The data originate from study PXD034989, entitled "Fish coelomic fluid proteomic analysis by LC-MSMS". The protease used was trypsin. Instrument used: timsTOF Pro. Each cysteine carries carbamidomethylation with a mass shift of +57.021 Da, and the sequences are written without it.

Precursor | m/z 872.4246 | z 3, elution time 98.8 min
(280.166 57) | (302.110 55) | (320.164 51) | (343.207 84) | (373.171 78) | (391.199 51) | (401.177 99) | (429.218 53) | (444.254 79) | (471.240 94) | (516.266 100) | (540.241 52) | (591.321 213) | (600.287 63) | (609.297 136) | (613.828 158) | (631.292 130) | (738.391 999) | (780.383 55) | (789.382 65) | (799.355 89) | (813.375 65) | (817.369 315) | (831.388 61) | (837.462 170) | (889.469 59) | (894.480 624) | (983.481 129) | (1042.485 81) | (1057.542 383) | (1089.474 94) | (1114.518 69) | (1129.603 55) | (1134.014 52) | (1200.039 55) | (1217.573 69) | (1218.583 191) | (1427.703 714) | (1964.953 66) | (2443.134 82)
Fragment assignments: int. DW = 302.110 | y3 = 343.207 | y4 = 444.254 | b5 = 516.266 | y5 = 591.321 | y10-H2O²⁺ = 600.287 | y10²⁺ = 609.297 | b6 = 631.292 | y6 = 738.391 | b7-H2O = 799.355 | b7 = 817.369 | y7 = 837.462 | y8 = 894.480 | y9 = 1057.542 | y10 = 1217.573 | y12 = 1427.703
Best match: VDSLTDWIEEPICYGVFFTAPR (99%)
Modified residues: only the fixed ones; Elemental formula: C121H175N27O36S; Monoisotopic mass: 2614.2414 Da; Intensity explained: 69%; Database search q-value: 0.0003; Observed mass: 2614.252 Da; Order not fixed by the main ion series: V1-T5, I8-E10, P11-I12, A20-R22